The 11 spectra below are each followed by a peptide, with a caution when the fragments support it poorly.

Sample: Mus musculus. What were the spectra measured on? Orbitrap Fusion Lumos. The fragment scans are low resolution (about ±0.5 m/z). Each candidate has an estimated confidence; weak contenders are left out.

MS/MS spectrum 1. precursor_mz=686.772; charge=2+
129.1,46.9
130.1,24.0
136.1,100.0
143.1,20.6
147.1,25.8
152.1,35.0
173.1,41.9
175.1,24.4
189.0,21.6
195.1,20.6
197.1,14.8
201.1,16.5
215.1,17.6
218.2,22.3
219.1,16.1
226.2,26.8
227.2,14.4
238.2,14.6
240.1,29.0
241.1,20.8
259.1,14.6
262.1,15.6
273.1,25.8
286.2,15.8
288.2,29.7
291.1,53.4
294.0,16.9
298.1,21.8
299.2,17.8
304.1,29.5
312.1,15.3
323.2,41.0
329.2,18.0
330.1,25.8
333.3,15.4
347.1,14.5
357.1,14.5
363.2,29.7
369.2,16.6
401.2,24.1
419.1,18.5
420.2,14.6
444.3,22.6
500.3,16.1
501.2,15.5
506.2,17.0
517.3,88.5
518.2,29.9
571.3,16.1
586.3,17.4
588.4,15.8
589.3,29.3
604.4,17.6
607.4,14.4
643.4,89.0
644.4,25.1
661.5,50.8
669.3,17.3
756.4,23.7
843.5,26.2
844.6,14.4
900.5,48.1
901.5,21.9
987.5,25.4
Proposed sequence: DGDSGS[Phospho]LGSPSASR
Confidence: favoured
Other candidates: DGDSGSLGS[Phospho]PSASR, outside chance; DGDS[Phospho]GSLGSPSASR, outside chance
The site of the modification is ambiguous.
Fragment matches, assuming the first:
129.1,46.9 n/a
130.1,24.0 n/a
136.1,100.0 n/a
143.1,20.6 n/a
147.1,25.8 n/a
152.1,35.0 n/a
173.1,41.9 b2
175.1,24.4 y1
189.0,21.6 n/a
195.1,20.6 n/a
197.1,14.8 n/a
201.1,16.5 n/a
215.1,17.6 n/a
218.2,22.3 n/a
219.1,16.1 n/a
226.2,26.8 n/a
227.2,14.4 n/a
238.2,14.6 n/a
240.1,29.0 n/a
241.1,20.8 n/a
259.1,14.6 n/a
262.1,15.6 y2
273.1,25.8 n/a
286.2,15.8 n/a
288.2,29.7 b3
291.1,53.4 n/a
294.0,16.9 n/a
298.1,21.8 n/a
299.2,17.8 n/a
304.1,29.5 n/a
312.1,15.3 n/a
323.2,41.0 n/a
329.2,18.0 n/a
330.1,25.8 n/a
333.3,15.4 y3
347.1,14.5 a4
357.1,14.5 b4-18
363.2,29.7 n/a
369.2,16.6 n/a
401.2,24.1 n/a
419.1,18.5 n/a
420.2,14.6 n/a
444.3,22.6 n/a
500.3,16.1 n/a
501.2,15.5 n/a
506.2,17.0 n/a
517.3,88.5 y5
518.2,29.9 y5 M+1
571.3,16.1 n/a
586.3,17.4 n/a
588.4,15.8 n/a
589.3,29.3 n/a
604.4,17.6 y6
607.4,14.4 n/a
643.4,89.0 n/a
644.4,25.1 n/a
661.5,50.8 y7
669.3,17.3 n/a
756.4,23.7 y8-18
843.5,26.2 y9-98
844.6,14.4 y9-98 M+1
900.5,48.1 y10-98
901.5,21.9 y10-98 M+1
987.5,25.4 y11-98

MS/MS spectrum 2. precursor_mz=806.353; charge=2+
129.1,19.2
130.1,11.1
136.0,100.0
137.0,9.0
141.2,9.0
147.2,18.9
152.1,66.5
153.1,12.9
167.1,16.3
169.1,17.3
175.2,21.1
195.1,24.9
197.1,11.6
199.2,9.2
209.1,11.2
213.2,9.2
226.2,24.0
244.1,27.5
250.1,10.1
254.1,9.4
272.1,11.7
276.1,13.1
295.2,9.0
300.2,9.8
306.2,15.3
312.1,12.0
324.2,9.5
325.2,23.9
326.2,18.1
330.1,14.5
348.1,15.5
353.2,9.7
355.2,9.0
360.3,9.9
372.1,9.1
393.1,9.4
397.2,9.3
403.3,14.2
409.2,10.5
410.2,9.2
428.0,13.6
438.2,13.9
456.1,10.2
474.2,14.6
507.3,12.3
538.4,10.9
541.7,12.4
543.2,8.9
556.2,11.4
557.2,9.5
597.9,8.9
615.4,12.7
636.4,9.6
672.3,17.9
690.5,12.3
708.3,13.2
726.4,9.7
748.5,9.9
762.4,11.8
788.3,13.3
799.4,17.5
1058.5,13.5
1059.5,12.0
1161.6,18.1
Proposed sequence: none found

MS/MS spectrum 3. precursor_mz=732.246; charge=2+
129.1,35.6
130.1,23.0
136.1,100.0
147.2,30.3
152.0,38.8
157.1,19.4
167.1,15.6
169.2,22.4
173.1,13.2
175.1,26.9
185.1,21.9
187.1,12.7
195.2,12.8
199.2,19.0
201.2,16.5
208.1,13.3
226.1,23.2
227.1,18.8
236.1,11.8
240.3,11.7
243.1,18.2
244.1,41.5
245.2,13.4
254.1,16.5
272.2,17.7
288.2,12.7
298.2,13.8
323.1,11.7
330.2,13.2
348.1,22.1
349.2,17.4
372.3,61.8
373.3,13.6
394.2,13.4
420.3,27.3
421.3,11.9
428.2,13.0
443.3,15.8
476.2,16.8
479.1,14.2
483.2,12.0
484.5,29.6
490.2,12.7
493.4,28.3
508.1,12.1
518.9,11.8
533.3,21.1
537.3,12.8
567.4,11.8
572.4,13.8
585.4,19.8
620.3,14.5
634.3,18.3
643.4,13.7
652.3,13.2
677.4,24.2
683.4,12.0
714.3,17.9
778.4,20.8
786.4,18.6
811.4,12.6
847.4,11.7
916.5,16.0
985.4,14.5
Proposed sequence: S[Phospho]PSS[Phospho]S[Phospho]TGSIASSR
Confidence: uncertain
Other candidates: SPS[Phospho]S[Phospho]S[Phospho]TGSIASSR, outside chance; S[Phospho]PS[Phospho]SS[Phospho]TGSIASSR, outside chance; S[Phospho]PSS[Phospho]ST[Phospho]GSIASSR, outside chance
The site of the modification is ambiguous.
Fragment matches, assuming the first:
129.1,35.6 n/a
130.1,23.0 n/a
136.1,100.0 n/a
147.2,30.3 n/a
152.0,38.8 n/a
157.1,19.4 n/a
167.1,15.6 b2-98
169.2,22.4 n/a
173.1,13.2 n/a
175.1,26.9 y1
185.1,21.9 n/a
187.1,12.7 n/a
195.2,12.8 n/a
199.2,19.0 n/a
201.2,16.5 n/a
208.1,13.3 n/a
226.1,23.2 n/a
227.1,18.8 n/a
236.1,11.8 n/a
240.3,11.7 n/a
243.1,18.2 n/a
244.1,41.5 y2-18
245.2,13.4 n/a
254.1,16.5 b3-98
272.2,17.7 n/a
288.2,12.7 n/a
298.2,13.8 n/a
323.1,11.7 n/a
330.2,13.2 n/a
348.1,22.1 n/a
349.2,17.4 y3
372.3,61.8 n/a
373.3,13.6 n/a
394.2,13.4 n/a
420.3,27.3 y4
421.3,11.9 n/a
428.2,13.0 n/a
443.3,15.8 n/a
476.2,16.8 n/a
479.1,14.2 n/a
483.2,12.0 n/a
484.5,29.6 n/a
490.2,12.7 n/a
493.4,28.3 n/a
508.1,12.1 n/a
518.9,11.8 n/a
533.3,21.1 y5
537.3,12.8 n/a
567.4,11.8 n/a
572.4,13.8 n/a
585.4,19.8 n/a
620.3,14.5 y6
634.3,18.3 n/a
643.4,13.7 n/a
652.3,13.2 n/a
677.4,24.2 y7
683.4,12.0 p-98(2+)
714.3,17.9 n/a
778.4,20.8 y8
786.4,18.6 n/a
811.4,12.6 n/a
847.4,11.7 y9-98
916.5,16.0 n/a
985.4,14.5 n/a

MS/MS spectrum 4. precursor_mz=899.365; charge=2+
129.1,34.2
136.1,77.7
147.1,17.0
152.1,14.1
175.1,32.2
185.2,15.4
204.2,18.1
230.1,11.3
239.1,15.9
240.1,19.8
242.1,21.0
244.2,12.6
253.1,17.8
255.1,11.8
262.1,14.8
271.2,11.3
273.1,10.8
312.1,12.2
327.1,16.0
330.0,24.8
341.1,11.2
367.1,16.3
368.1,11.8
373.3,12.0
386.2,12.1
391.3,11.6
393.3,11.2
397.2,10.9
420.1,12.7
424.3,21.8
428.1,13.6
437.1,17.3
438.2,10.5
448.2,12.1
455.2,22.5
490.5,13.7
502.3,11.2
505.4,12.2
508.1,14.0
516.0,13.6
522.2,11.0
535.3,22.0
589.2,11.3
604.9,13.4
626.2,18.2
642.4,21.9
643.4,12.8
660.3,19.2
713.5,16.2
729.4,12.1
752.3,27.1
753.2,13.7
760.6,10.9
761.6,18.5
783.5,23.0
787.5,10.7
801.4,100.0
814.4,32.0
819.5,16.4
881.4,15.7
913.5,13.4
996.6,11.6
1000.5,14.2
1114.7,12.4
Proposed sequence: SS[Phospho]NDSLNSVTSSDGYGK
Confidence: uncertain
Other candidates: S[Phospho]SNDSLNSVTSSDGYGK, outside chance; SSNDS[Phospho]LNSVTSSDGYGK, outside chance
The site of the modification is ambiguous.
Fragment matches, assuming the first:
129.1,34.2 y1-18
136.1,77.7 Y immonium
147.1,17.0 y1
152.1,14.1 n/a
175.1,32.2 n/a
185.2,15.4 n/a
204.2,18.1 y2
230.1,11.3 n/a
239.1,15.9 n/a
240.1,19.8 n/a
242.1,21.0 n/a
244.2,12.6 n/a
253.1,17.8 n/a
255.1,11.8 b2
262.1,14.8 n/a
271.2,11.3 b3-98
273.1,10.8 n/a
312.1,12.2 n/a
327.1,16.0 n/a
330.0,24.8 n/a
341.1,11.2 a3
367.1,16.3 n/a
368.1,11.8 n/a
373.3,12.0 n/a
386.2,12.1 b4-98
391.3,11.6 n/a
393.3,11.2 n/a
397.2,10.9 n/a
420.1,12.7 n/a
424.3,21.8 y4
428.1,13.6 n/a
437.1,17.3 n/a
438.2,10.5 n/a
448.2,12.1 n/a
455.2,22.5 n/a
490.5,13.7 n/a
502.3,11.2 n/a
505.4,12.2 n/a
508.1,14.0 n/a
516.0,13.6 n/a
522.2,11.0 n/a
535.3,22.0 n/a
589.2,11.3 n/a
604.9,13.4 n/a
626.2,18.2 y6
642.4,21.9 n/a
643.4,12.8 n/a
660.3,19.2 n/a
713.5,16.2 n/a
729.4,12.1 n/a
752.3,27.1 n/a
753.2,13.7 n/a
760.6,10.9 n/a
761.6,18.5 n/a
783.5,23.0 n/a
787.5,10.7 n/a
801.4,100.0 n/a
814.4,32.0 y8
819.5,16.4 n/a
881.4,15.7 n/a
913.5,13.4 y9
996.6,11.6 n/a
1000.5,14.2 y10
1114.7,12.4 y11

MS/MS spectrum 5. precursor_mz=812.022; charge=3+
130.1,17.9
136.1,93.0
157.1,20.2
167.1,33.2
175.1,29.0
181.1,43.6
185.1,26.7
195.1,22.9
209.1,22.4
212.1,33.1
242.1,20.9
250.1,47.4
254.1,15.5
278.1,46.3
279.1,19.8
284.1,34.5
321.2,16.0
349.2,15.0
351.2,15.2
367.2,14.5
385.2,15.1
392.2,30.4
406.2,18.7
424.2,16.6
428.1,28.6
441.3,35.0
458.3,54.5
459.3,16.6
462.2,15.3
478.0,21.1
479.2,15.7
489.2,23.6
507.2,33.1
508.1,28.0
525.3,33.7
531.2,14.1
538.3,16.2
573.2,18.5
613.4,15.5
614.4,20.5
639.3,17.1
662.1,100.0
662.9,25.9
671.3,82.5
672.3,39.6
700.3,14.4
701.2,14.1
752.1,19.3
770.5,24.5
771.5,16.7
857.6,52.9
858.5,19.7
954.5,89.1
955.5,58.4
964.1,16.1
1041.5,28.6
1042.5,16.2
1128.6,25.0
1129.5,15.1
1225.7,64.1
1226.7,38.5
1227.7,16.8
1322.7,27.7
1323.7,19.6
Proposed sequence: ESPAGT[Phospho]PNPT[Phospho]PPSSPSVGGVPWR
Confidence: uncertain
Other candidates: ES[Phospho]PAGTPNPT[Phospho]PPSSPSVGGVPWR, uncertain; ES[Phospho]PAGT[Phospho]PNPTPPSSPSVGGVPWR, outside chance
The site of the modification is ambiguous.
Fragment matches, assuming the first:
130.1,17.9 n/a
136.1,93.0 n/a
157.1,20.2 y1-18
167.1,33.2 n/a
175.1,29.0 y1
181.1,43.6 y2(2+)
185.1,26.7 n/a
195.1,22.9 n/a
209.1,22.4 n/a
212.1,33.1 n/a
242.1,20.9 n/a
250.1,47.4 n/a
254.1,15.5 n/a
278.1,46.3 n/a
279.1,19.8 n/a
284.1,34.5 n/a
321.2,16.0 n/a
349.2,15.0 n/a
351.2,15.2 n/a
367.2,14.5 b4-18
385.2,15.1 b4
392.2,30.4 n/a
406.2,18.7 n/a
424.2,16.6 b5-18
428.1,28.6 n/a
441.3,35.0 n/a
458.3,54.5 y3
459.3,16.6 y3 M+1
462.2,15.3 n/a
478.0,21.1 y9(2+)
479.2,15.7 n/a
489.2,23.6 n/a
507.2,33.1 n/a
508.1,28.0 n/a
525.3,33.7 b6-98
531.2,14.1 n/a
538.3,16.2 n/a
573.2,18.5 n/a
613.4,15.5 y12(2+)
614.4,20.5 y5
639.3,17.1 n/a
662.1,100.0 y13(2+)
662.9,25.9 n/a
671.3,82.5 y6
672.3,39.6 y6 M+1
700.3,14.4 n/a
701.2,14.1 n/a
752.1,19.3 y15-98(2+)
770.5,24.5 y7
771.5,16.7 n/a
857.6,52.9 y8
858.5,19.7 y8 M+1
954.5,89.1 y9
955.5,58.4 y9 M+1
964.1,16.1 n/a
1041.5,28.6 y10
1042.5,16.2 y10 M+1
1128.6,25.0 y11
1129.5,15.1 y11 M+1
1225.7,64.1 y12
1226.7,38.5 y12 M+1
1227.7,16.8 n/a
1322.7,27.7 y13
1323.7,19.6 y13 M+1

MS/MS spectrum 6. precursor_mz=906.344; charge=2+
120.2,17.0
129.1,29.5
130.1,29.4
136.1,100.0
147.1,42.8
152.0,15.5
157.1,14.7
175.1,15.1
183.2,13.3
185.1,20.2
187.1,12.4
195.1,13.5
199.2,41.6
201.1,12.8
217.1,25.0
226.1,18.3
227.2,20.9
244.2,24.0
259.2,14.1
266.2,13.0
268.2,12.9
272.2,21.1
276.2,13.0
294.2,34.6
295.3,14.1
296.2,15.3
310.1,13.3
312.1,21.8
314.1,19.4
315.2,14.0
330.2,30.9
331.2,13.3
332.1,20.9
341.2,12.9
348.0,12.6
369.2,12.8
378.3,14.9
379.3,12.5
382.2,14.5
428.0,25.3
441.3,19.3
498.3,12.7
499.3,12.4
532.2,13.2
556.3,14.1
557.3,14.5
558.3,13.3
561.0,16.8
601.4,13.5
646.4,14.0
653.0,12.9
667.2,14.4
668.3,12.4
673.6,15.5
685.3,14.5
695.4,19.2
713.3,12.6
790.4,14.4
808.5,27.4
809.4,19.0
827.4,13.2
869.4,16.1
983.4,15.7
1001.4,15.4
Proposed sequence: ESDPFHSSS[Phospho]SDDFFK
Confidence: outside chance
Other candidates: ESDPFHS[Phospho]SSSDDFFK, outside chance; ESDPFHSSSS[Phospho]DDFFK, outside chance; ESDPFHSS[Phospho]SSDDFFK, outside chance
The site of the modification is ambiguous.
Fragment matches, assuming the first:
120.2,17.0 F immonium
129.1,29.5 y1-18
130.1,29.4 n/a
136.1,100.0 n/a
147.1,42.8 y1
152.0,15.5 n/a
157.1,14.7 n/a
175.1,15.1 n/a
183.2,13.3 n/a
185.1,20.2 n/a
187.1,12.4 n/a
195.1,13.5 n/a
199.2,41.6 b2-18
201.1,12.8 n/a
217.1,25.0 b2
226.1,18.3 n/a
227.2,20.9 n/a
244.2,24.0 n/a
259.2,14.1 n/a
266.2,13.0 n/a
268.2,12.9 n/a
272.2,21.1 n/a
276.2,13.0 y2-18
294.2,34.6 y2
295.3,14.1 n/a
296.2,15.3 n/a
310.1,13.3 n/a
312.1,21.8 n/a
314.1,19.4 b3-18
315.2,14.0 n/a
330.2,30.9 n/a
331.2,13.3 n/a
332.1,20.9 b3
341.2,12.9 n/a
348.0,12.6 n/a
369.2,12.8 n/a
378.3,14.9 n/a
379.3,12.5 n/a
382.2,14.5 n/a
428.0,25.3 n/a
441.3,19.3 y3
498.3,12.7 n/a
499.3,12.4 n/a
532.2,13.2 n/a
556.3,14.1 y4
557.3,14.5 n/a
558.3,13.3 n/a
561.0,16.8 n/a
601.4,13.5 n/a
646.4,14.0 n/a
653.0,12.9 n/a
667.2,14.4 n/a
668.3,12.4 n/a
673.6,15.5 n/a
685.3,14.5 a6
695.4,19.2 n/a
713.3,12.6 b6
790.4,14.4 n/a
808.5,27.4 n/a
809.4,19.0 n/a
827.4,13.2 y7-98
869.4,16.1 b8-18
983.4,15.7 n/a
1001.4,15.4 y9-98

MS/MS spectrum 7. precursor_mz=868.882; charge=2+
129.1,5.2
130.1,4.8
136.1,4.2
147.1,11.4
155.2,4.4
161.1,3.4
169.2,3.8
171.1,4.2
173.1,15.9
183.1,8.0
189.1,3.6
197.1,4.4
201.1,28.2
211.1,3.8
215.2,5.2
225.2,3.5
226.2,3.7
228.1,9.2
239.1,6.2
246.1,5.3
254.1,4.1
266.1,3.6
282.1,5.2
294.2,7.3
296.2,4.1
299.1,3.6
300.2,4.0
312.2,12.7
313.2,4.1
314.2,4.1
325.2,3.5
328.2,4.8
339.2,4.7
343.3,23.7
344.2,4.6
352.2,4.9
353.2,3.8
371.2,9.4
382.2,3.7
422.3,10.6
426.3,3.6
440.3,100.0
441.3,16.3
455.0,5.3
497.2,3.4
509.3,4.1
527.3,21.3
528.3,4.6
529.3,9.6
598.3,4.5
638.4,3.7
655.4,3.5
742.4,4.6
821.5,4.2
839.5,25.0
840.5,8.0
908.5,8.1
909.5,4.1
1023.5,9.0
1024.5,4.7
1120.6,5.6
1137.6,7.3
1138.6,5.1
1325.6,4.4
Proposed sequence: AELGMNDS[Phospho]PSQSPPVK
Confidence: secure
Mods: phosphorylation on S8
Matched intensity: 71%
Fragment matches:
129.1,5.2 y1-18
130.1,4.8 n/a
136.1,4.2 n/a
147.1,11.4 y1
155.2,4.4 n/a
161.1,3.4 n/a
169.2,3.8 n/a
171.1,4.2 n/a
173.1,15.9 a2
183.1,8.0 b2-18
189.1,3.6 n/a
197.1,4.4 n/a
201.1,28.2 b2
211.1,3.8 n/a
215.2,5.2 n/a
225.2,3.5 n/a
226.2,3.7 n/a
228.1,9.2 y2-18
239.1,6.2 n/a
246.1,5.3 y2
254.1,4.1 n/a
266.1,3.6 n/a
282.1,5.2 n/a
294.2,7.3 n/a
296.2,4.1 b3-18
299.1,3.6 n/a
300.2,4.0 n/a
312.2,12.7 n/a
313.2,4.1 n/a
314.2,4.1 b3
325.2,3.5 y3-18
328.2,4.8 n/a
339.2,4.7 n/a
343.3,23.7 y3
344.2,4.6 n/a
352.2,4.9 n/a
353.2,3.8 n/a
371.2,9.4 b4
382.2,3.7 n/a
422.3,10.6 y4-18
426.3,3.6 n/a
440.3,100.0 y4
441.3,16.3 y4 M+1
455.0,5.3 n/a
497.2,3.4 n/a
509.3,4.1 y5-18
527.3,21.3 y5
528.3,4.6 y5 M+1
529.3,9.6 n/a
598.3,4.5 b6-18
638.4,3.7 y6-17
655.4,3.5 y6
742.4,4.6 y7
821.5,4.2 y8-18
839.5,25.0 y8
840.5,8.0 y8 M+1
908.5,8.1 y9-98
909.5,4.1 y9-98 M+1
1023.5,9.0 y10-98
1024.5,4.7 y10-98 M+1
1120.6,5.6 n/a
1137.6,7.3 y11-98
1138.6,5.1 y11-98 M+1
1325.6,4.4 y13-98

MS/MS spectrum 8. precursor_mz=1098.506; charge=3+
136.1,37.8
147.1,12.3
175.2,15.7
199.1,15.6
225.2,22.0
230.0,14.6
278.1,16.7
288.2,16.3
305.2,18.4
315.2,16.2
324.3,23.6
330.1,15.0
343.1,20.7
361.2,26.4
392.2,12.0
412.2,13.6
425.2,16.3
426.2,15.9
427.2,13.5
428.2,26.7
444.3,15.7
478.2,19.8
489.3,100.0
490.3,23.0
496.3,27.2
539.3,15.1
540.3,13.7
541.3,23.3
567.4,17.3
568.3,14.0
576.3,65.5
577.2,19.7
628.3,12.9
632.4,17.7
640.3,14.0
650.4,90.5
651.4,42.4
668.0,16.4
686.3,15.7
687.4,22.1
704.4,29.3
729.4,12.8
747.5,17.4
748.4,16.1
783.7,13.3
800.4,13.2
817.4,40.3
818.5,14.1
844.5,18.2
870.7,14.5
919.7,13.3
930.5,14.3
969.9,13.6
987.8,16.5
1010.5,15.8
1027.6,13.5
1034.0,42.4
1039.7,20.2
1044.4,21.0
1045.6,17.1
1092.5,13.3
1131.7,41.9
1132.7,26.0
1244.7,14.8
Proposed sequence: HSVTAAT[Phospho]PPPS[Phospho]PTSGESGDLLSNLLQSPSSAK
Confidence: outside chance
Other candidates: HSVTAATPPPS[Phospho]PTS[Phospho]GESGDLLSNLLQSPSSAK, outside chance; HSVTAATPPPS[Phospho]PT[Phospho]SGESGDLLSNLLQSPSSAK, outside chance
The site of the modification is ambiguous.
Fragment matches, assuming the first:
136.1,37.8 n/a
147.1,12.3 y1
175.2,15.7 n/a
199.1,15.6 n/a
225.2,22.0 b2
230.0,14.6 n/a
278.1,16.7 n/a
288.2,16.3 y3-17
305.2,18.4 y3
315.2,16.2 n/a
324.3,23.6 b3
330.1,15.0 n/a
343.1,20.7 n/a
361.2,26.4 n/a
392.2,12.0 y4
412.2,13.6 n/a
425.2,16.3 b4
426.2,15.9 n/a
427.2,13.5 n/a
428.2,26.7 n/a
444.3,15.7 n/a
478.2,19.8 n/a
489.3,100.0 y5
490.3,23.0 y5 M+1
496.3,27.2 b5
539.3,15.1 n/a
540.3,13.7 n/a
541.3,23.3 n/a
567.4,17.3 b6
568.3,14.0 n/a
576.3,65.5 y6
577.2,19.7 y6 M+1
628.3,12.9 n/a
632.4,17.7 n/a
640.3,14.0 n/a
650.4,90.5 b7-98
651.4,42.4 b7-98 M+1
668.0,16.4 n/a
686.3,15.7 n/a
687.4,22.1 y7-17
704.4,29.3 y7
729.4,12.8 n/a
747.5,17.4 b8-98
748.4,16.1 n/a
783.7,13.3 n/a
800.4,13.2 n/a
817.4,40.3 y8
818.5,14.1 y8 M+1
844.5,18.2 b9-98
870.7,14.5 n/a
919.7,13.3 n/a
930.5,14.3 y9
969.9,13.6 n/a
987.8,16.5 n/a
1010.5,15.8 n/a
1027.6,13.5 y10-17
1034.0,42.4 n/a
1039.7,20.2 n/a
1044.4,21.0 n/a
1045.6,17.1 n/a
1092.5,13.3 n/a
1131.7,41.9 y11
1132.7,26.0 y11 M+1
1244.7,14.8 y12

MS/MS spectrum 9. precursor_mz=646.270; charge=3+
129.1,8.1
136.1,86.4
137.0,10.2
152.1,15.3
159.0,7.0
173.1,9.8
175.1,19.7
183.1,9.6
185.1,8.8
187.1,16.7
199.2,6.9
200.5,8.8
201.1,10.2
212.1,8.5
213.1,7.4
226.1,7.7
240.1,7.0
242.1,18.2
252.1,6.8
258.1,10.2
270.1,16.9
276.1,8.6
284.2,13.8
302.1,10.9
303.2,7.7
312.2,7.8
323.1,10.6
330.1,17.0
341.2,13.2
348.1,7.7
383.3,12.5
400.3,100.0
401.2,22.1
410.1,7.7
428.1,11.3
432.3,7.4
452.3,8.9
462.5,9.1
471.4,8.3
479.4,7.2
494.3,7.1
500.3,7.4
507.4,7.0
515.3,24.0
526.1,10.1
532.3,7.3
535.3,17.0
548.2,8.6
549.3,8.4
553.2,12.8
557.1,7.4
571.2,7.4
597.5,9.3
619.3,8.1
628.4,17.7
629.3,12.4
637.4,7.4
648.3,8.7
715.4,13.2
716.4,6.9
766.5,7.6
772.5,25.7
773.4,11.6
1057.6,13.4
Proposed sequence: SS[Phospho]LAETLDST[Phospho]GSLDPQR
Confidence: outside chance
Other candidates: S[Phospho]SLAETLDST[Phospho]GSLDPQR, outside chance; SS[Phospho]LAETLDS[Phospho]TGSLDPQR, outside chance; S[Phospho]SLAETLDS[Phospho]TGSLDPQR, outside chance
The site of the modification is ambiguous.
Fragment matches, assuming the first:
129.1,8.1 n/a
136.1,86.4 n/a
137.0,10.2 n/a
152.1,15.3 y2(2+)
159.0,7.0 n/a
173.1,9.8 n/a
175.1,19.7 y1
183.1,9.6 n/a
185.1,8.8 n/a
187.1,16.7 n/a
199.2,6.9 n/a
200.5,8.8 n/a
201.1,10.2 n/a
212.1,8.5 n/a
213.1,7.4 n/a
226.1,7.7 n/a
240.1,7.0 n/a
242.1,18.2 n/a
252.1,6.8 n/a
258.1,10.2 n/a
270.1,16.9 b3-98
276.1,8.6 n/a
284.2,13.8 n/a
302.1,10.9 n/a
303.2,7.7 n/a
312.2,7.8 n/a
323.1,10.6 n/a
330.1,17.0 n/a
341.2,13.2 b4-98
348.1,7.7 n/a
383.3,12.5 y3-17
400.3,100.0 y3
401.2,22.1 y3 M+1
410.1,7.7 n/a
428.1,11.3 n/a
432.3,7.4 n/a
452.3,8.9 n/a
462.5,9.1 n/a
471.4,8.3 n/a
479.4,7.2 n/a
494.3,7.1 n/a
500.3,7.4 n/a
507.4,7.0 n/a
515.3,24.0 y4
526.1,10.1 n/a
532.3,7.3 n/a
535.3,17.0 n/a
548.2,8.6 n/a
549.3,8.4 n/a
553.2,12.8 n/a
557.1,7.4 n/a
571.2,7.4 b6-98
597.5,9.3 n/a
619.3,8.1 n/a
628.4,17.7 y5
629.3,12.4 n/a
637.4,7.4 n/a
648.3,8.7 n/a
715.4,13.2 y6
716.4,6.9 y6 M+1
766.5,7.6 n/a
772.5,25.7 y7
773.4,11.6 y7 M+1
1057.6,13.4 n/a

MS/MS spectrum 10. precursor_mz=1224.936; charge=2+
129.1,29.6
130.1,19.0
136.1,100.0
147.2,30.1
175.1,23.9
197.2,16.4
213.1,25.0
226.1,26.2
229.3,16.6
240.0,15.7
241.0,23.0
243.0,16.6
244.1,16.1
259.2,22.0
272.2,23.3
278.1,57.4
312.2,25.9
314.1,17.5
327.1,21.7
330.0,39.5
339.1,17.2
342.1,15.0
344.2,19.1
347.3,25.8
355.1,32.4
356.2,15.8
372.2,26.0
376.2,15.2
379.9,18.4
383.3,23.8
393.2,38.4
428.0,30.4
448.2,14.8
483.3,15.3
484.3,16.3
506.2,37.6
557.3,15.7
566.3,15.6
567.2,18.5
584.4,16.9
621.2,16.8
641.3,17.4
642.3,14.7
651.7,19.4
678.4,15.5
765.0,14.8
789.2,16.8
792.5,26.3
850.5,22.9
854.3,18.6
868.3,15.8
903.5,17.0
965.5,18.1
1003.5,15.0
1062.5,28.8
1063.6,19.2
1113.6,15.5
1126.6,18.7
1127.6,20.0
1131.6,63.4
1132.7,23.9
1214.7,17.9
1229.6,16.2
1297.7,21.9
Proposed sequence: unknown

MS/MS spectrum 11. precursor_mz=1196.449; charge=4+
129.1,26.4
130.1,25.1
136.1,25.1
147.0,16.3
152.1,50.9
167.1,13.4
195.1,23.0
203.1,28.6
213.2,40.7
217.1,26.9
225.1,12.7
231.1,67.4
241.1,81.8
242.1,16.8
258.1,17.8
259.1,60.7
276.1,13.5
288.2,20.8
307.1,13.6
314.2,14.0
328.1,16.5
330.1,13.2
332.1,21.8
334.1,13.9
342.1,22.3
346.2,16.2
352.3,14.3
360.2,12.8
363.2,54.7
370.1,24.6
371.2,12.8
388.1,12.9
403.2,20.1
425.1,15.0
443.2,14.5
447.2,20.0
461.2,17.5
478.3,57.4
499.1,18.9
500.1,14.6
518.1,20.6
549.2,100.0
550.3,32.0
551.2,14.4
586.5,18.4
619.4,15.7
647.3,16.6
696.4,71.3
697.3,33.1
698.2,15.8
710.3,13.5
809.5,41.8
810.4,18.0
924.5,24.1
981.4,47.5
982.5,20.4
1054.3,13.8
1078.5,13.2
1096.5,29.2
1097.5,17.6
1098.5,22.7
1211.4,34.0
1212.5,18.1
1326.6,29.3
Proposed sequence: unidentified